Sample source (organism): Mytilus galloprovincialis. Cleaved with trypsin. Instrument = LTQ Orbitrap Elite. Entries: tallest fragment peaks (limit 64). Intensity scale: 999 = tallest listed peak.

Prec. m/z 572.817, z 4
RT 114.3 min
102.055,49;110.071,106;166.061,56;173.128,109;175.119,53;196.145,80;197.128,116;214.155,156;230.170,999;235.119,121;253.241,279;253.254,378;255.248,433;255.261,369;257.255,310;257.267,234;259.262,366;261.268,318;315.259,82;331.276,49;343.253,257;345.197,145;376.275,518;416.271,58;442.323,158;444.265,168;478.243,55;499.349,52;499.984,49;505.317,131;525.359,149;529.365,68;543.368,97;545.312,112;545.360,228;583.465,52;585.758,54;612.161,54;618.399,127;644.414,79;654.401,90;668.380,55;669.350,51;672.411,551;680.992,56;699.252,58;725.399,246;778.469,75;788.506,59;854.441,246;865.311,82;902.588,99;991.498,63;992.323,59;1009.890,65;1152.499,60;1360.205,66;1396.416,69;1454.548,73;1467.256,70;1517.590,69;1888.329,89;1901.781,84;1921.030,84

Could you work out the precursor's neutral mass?
Evaluating 4 × (m/z − 1.00728) gives 2287.239 Da.

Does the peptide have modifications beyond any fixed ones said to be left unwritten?
Yes, it is modified: a TMT 6/10/11-plex tag on the N-terminus and a TMT 6/10/11-plex tag on K16.

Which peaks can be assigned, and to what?
intact tag 230.170
b(4)+ 672.411
y(1)+ 376.275
b(1)+ 343.253
y(4)+ 725.399
y(5)+ 854.441
b(2)+ 442.323
b(3)-H2O+ 525.359
y(2)+ 505.317
immonium H 110.071
b(3)+ 543.368
b(4)-H2O+ 654.401
a(1)+ 315.259
a(4)+ 644.414
y(6)+ 991.498
y(3)+ 668.380
immonium E 102.055

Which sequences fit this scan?
[+229.1629]-LVTELTVNTPHEGYEK[+229.1629]
Match confidence: near certain

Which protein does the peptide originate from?
Vitellinogen open beta-sheet domain-containing protein (MGAL_10B011716, A0A8B6HL13), residues 1589 to 1604 (other genes whose proteins hold it: 1).

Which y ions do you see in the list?
y1, y2, y3, y4, y5 and y6.

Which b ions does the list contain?
b1, b2, b3 and b4.